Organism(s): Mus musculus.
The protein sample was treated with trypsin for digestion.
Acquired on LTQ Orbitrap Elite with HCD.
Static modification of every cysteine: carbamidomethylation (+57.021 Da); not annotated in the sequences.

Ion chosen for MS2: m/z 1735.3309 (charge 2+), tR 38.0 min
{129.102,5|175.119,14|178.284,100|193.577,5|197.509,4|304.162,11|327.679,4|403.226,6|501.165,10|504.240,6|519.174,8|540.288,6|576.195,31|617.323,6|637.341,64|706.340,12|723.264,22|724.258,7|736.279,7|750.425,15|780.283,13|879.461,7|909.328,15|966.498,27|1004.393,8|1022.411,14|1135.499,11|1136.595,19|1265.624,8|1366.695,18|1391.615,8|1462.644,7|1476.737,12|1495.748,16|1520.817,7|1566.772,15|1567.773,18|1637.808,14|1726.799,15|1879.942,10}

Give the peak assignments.
y1+ +R = 175.119, y2+ +E = 304.162, y3+ +V = 403.226, y4+ +H = 540.288, y5+ +P = 637.341, y6+ +L = 750.425, y7+ +E = 879.461, y8+ +S = 966.498, y10+ +GI = 1136.595, y12+ +TE = 1366.695, y13+ +E = 1495.748, y14+ +A = 1566.772, y15+ +A = 1637.808, b4+ = 519.174, b5+ +G = 576.195, b6+ +F = 723.264, b7+ +G = 780.283, b8+ +E = 909.328, b9+ +L = 1022.411, b10+ +L = 1135.499, b12+ +QQ = 1391.615, b13+ +A = 1462.644, b4-H2O+ = 501.165, b9-H2O+ = 1004.393, parent-NH3++ = 1726.799, y14+ 13C = 1567.773

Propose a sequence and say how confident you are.
(ac)-MDTEGFGELLQQAEQLAAETEGISELPHVER - 0.99

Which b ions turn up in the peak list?
b4, b5, b6, b7, b8, b9, b10, b12 and b13.

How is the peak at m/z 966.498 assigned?
The peak at m/z 966.498 is y8+: the last 8 residues (SELPHVER), charge 1+.

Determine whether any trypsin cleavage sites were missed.
The peptide contains none.

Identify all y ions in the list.
y1, y2, y3, y4, y5, y6, y7, y8, y10, y12, y13, y14 and y15.